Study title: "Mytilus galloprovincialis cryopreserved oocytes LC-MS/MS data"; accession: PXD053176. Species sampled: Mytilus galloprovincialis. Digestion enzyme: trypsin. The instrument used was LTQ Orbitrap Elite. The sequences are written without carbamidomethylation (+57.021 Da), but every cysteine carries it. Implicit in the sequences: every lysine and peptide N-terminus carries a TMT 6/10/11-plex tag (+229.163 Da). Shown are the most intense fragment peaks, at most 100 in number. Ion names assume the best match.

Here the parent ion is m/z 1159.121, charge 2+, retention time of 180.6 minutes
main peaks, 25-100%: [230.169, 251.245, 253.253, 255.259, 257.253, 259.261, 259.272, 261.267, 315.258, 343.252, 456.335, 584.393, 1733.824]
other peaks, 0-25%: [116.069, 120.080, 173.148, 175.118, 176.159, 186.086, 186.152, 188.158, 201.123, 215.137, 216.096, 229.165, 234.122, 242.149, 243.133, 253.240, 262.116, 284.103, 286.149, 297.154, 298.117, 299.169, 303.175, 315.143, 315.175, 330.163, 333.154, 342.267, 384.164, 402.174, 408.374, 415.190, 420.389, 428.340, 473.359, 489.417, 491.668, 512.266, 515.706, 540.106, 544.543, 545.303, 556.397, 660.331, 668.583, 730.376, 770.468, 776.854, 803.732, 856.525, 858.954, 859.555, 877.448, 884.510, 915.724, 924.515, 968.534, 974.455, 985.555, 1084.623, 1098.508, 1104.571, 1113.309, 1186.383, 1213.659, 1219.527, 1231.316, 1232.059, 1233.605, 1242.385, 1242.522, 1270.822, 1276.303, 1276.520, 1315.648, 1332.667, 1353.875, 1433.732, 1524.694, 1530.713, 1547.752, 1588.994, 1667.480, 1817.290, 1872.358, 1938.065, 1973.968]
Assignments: 175.118 y1, 303.175 y2, 545.303 y4, 730.376 y6, 877.448 y7, 1104.571 y9, 1233.605 y10, 1332.667 y11, 1433.732 y12, 1547.752 y13, 1733.824 y14, 343.252 b1, 456.335 b2, 584.393 b3, 770.468 b4, 884.510 b5, 985.555 b6, 1084.623 b7, 1213.659 b8, 286.149 y2-NH3, 415.190 y3-NH3, 974.455 y8-NH3, 1315.648 y11-NH3, 968.534 b6-NH3, 315.258 a1, 428.340 a2, 556.397 a3, 299.169 int GQL, 330.163 int TVE, 333.154 int FGQ, 384.164 int WNT-H2O, 402.174 int WNT, 120.080 imm. F, 230.169 intact tag
Putative IDs:
1. LIQWNTVEINFGQLEQR (secure)
Formula: C102[13C]4H166N27[15N]O30; Backbone bonds with an ion: 13 of 16; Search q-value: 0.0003; Protein match: Uncharacterized protein (MGAL_10B060635, A0A8B6GB76); Species: Mytilus galloprovincialis; Observed mass: 2316.227 Da; Order taken from the database: I9-N10, G12-Q13, L14-E15